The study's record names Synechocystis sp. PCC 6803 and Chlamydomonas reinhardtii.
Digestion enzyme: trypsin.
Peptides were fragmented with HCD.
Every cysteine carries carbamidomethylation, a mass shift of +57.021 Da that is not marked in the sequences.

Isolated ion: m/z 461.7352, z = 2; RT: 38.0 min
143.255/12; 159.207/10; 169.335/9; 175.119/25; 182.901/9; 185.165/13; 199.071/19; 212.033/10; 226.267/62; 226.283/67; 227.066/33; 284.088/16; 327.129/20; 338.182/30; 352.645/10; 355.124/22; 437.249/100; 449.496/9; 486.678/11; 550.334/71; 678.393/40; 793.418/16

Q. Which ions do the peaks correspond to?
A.
y3 437.25
y4 550.33
y6 678.39
b2-H2O 227.07
y2 338.18
y1 175.12
b4-H2O 355.12
b3-H2O 284.09
y7 793.42

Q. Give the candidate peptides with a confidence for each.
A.
1. EDGAIVYR | very high, 99%

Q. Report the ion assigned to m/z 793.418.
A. Identity of m/z 793.418: y7 - the last 7 residues (DGAIVYR), charge 1+.